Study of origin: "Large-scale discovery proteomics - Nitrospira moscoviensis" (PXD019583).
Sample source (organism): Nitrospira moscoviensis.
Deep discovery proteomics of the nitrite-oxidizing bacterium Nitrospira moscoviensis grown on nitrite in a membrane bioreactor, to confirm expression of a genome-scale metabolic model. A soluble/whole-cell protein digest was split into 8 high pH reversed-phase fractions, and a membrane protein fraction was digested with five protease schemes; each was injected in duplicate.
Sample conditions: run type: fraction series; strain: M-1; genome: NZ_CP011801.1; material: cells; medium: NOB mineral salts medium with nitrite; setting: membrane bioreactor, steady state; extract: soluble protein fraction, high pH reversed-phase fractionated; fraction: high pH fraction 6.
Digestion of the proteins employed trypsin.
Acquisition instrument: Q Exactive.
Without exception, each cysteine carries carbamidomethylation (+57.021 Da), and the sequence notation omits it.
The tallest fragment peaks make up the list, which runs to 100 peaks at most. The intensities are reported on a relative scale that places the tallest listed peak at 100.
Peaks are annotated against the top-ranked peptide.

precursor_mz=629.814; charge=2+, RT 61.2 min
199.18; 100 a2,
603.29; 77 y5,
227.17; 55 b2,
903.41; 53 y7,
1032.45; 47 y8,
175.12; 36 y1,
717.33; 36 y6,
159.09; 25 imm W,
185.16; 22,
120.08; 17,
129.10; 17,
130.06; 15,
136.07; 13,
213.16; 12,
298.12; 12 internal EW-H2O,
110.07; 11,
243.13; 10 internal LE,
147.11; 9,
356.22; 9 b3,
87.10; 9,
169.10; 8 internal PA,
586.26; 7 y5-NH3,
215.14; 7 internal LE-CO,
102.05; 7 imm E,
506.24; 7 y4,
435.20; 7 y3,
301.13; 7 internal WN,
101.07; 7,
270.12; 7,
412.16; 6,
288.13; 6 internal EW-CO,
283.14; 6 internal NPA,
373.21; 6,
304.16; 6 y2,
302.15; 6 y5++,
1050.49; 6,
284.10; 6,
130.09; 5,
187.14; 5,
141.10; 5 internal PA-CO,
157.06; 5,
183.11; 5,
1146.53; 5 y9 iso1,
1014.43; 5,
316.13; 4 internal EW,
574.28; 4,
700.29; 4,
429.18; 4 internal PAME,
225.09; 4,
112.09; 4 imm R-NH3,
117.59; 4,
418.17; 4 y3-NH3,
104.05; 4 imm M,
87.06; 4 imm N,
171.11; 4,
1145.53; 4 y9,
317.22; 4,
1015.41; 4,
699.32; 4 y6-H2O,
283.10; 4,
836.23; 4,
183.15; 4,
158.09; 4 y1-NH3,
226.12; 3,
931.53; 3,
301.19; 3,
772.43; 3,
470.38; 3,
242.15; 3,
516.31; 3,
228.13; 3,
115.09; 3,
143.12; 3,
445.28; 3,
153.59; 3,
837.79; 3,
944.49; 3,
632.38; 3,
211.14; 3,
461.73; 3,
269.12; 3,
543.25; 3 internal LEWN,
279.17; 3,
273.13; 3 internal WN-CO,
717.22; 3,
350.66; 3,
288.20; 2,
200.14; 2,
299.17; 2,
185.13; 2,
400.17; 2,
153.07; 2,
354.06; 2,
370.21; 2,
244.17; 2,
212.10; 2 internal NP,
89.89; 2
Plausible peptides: {"LLEWNPAMER": 0.99}
Elemental formula: C56H87N15O16S
Monoisotopic mass: 1257.6176 Da
Share of listed intensity explained: 65%
From protein: histidine kinase (NITMOv2_3002, A0A0K2GFP7)
Position in protein: 339-348
Observed mass: 1257.613 Da
Residues whose order the peaks leave open: none